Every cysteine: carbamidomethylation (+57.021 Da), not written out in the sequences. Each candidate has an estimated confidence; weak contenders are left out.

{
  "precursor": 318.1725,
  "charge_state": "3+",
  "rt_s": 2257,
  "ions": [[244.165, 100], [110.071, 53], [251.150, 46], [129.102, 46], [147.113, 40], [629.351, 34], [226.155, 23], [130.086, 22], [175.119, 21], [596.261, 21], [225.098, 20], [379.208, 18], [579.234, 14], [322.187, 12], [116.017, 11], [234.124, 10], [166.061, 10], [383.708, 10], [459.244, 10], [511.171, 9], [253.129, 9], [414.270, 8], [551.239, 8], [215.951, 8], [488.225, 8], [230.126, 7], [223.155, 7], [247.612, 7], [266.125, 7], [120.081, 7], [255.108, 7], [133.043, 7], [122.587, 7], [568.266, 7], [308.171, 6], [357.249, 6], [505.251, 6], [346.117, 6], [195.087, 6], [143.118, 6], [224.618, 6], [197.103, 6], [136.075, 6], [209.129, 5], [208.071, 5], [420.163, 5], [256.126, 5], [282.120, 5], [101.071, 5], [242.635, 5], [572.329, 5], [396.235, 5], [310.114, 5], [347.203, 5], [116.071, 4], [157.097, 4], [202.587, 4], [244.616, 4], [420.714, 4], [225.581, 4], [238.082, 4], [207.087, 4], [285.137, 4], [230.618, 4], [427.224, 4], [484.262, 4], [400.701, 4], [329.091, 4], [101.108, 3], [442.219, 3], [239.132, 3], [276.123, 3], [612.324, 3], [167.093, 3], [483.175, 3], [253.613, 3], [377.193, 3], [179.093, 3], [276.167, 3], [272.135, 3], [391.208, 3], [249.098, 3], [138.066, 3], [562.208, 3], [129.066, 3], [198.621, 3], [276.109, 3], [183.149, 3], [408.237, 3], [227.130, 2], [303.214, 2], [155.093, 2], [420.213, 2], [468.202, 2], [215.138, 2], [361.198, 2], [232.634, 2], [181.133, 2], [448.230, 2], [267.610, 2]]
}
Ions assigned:
ion	m/z
imm(Q)	101.07
imm(K)	101.11
imm(H)	110.07
y2²⁺	122.59
y1-H2O	129.10
y1-NH3	130.09
imm(C(cam))	133.04
y1	147.11
a2	223.16
y2-H2O	226.16
y2	244.17
b2	251.15
internal QCG	346.12
y3	357.25
b3-H2O	361.20
b3	379.21
y4	414.27
y7²⁺	420.21
internal HQCG	483.18
a5	568.27
b5-NH3	579.23
b5	596.26
Best hit: LHQCGLPK
Confidence: firm
Alternatives: none in contention
PTMs: only the fixed ones
Molecular formula: C41H69N13O11S
Monoisotopic mass: 951.4960 Da
Intensity explained: 51%
Bond coverage: 7 of 7
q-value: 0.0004
Precursor neutral mass: 951.496 Da

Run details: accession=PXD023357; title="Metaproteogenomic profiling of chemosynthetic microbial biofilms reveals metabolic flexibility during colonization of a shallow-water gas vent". The protein sample was treated with trypsin for digestion.